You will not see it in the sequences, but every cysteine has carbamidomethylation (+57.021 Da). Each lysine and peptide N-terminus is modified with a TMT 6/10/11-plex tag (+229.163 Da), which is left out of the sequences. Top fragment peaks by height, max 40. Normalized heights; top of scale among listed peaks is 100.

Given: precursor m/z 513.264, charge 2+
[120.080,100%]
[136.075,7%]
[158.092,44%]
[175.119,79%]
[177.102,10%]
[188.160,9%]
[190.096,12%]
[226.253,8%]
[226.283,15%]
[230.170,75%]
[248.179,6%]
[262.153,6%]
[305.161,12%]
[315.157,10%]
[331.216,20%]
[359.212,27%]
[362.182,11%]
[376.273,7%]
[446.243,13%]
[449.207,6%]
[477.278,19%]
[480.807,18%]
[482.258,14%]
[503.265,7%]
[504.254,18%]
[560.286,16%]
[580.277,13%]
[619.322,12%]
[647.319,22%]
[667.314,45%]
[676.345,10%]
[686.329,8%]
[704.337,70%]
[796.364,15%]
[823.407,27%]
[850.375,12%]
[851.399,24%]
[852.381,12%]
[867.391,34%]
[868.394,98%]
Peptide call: ESGGSGFR, secure
Modified residues: only the fixed ones | Chemical formula: C40[13C]4H69N12[15N]O15 | Matched intensity: 68% | Cleavages seen: 7 of 7 | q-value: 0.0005 | Observed mass: 1024.513 Da
Ion assignments:
* 120.080 = Imm-F
* 175.119 = y1
* 230.170 = cleaved tag
* 704.337 = b6
* 667.314 = y7
* 158.092 = y1-NH3
* 359.212 = b1
* 823.407 = a7
* 851.399 = b7
* 647.319 = b5
* 331.216 = a1
* 504.254 = precursor-H2O 2+
* 560.286 = b4
* 580.277 = y6
* 446.243 = b2
* 305.161 = y2-NH3
* 619.322 = a5
* 362.182 = y3-NH3
* 676.345 = a6
* 686.329 = b6-H2O
* 503.265 = b3
* 449.207 = y4-NH3

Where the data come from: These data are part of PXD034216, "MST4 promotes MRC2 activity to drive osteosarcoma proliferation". Sample organism: Homo sapiens. The sample: strain: SaOS-2; material: osteosarcoma cells; tmt mix: MST4 overexpression and empty vector control, three replicates each. For digestion, trypsin was used. Instrument and fragmentation method: Orbitrap Fusion, HCD.